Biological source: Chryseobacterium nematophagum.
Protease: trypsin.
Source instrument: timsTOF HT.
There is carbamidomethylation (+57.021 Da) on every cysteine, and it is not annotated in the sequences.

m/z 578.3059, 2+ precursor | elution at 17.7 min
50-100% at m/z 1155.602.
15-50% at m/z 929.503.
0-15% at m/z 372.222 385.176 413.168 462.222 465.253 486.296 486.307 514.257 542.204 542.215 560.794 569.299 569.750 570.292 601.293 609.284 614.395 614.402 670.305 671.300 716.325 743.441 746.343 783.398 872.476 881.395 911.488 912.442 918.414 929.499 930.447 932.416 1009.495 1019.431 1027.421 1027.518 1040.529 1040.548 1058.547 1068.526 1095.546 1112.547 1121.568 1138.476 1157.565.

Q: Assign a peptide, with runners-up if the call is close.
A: PEGEEKPNKK
Match confidence: 0.99

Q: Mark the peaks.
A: 486.307 -> y4, 614.402 -> y5, 743.441 -> y6, 372.222 -> y6(2+), 872.476 -> y7, 929.503 -> y8, 465.253 -> y8(2+), 1058.547 -> y9, 413.168 -> b4, 542.204 -> b5, 670.305 -> b6, 881.395 -> b8, 1009.495 -> b9, 911.488 -> y8-H2O, 1040.529 -> y9-H2O, 569.299 -> precursor-H2O(2+), 1155.602 -> precursor

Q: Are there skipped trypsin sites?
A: 1: after K9.

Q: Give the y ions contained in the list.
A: y4, y5, y6, y7, y8 and y9.

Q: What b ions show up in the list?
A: b4, b5, b6, b8 and b9.

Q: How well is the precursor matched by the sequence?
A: Theoretical m/z 578.3039; mass error +3.5 ppm.